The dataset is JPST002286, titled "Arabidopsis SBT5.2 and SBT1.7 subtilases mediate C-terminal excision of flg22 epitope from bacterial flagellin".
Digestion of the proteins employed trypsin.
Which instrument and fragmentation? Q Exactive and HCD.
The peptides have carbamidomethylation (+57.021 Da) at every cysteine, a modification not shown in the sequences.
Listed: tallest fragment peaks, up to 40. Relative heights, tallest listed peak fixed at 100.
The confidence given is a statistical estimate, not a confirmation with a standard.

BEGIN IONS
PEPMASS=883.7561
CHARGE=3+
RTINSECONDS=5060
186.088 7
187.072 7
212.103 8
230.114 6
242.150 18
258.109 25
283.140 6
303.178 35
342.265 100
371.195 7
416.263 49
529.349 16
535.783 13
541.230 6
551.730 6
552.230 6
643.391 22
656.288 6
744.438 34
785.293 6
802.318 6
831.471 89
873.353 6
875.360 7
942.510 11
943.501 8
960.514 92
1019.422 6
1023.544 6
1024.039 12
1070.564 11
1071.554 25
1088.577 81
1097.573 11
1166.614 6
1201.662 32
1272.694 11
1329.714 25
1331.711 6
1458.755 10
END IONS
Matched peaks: {"303.178": "y2", "416.263": "y3", "529.349": "y4", "643.391": "y5", "744.438": "y6", "831.471": "y7", "960.514": "y8", "1088.577": "y9", "1201.662": "y10", "1272.694": "y11", "1329.714": "y12", "1458.755": "y13", "187.072": "b2", "1019.422": "b10", "942.510": "y8-H2O", "1070.564": "y9-H2O", "1071.554": "y9-NH3", "535.783": "y9-H2O++", "186.088": "internal AN", "212.103": "internal QT-H2O", "230.114": "internal QT", "242.150": "internal LQ", "258.109": "internal QE", "371.195": "internal LQE"}
Suggested sequence: N[Deamidated]ANDGM[Oxidation]SLAQTAEGALQESTNILQR (tentative) / NAN[Deamidated]DGM[Oxidation]SLAQTAEGALQESTNILQR (doubtful) / NANDGM[Oxidation]SLAQTAEGALQESTNILQR at M+1 (doubtful) / NANDGM[Oxidation]SLAQ[Deamidated]TAEGALQESTNILQR (doubtful)
Protein match: Flagellin (fliC, Q884Y7)
Observed mass: 2648.246 Da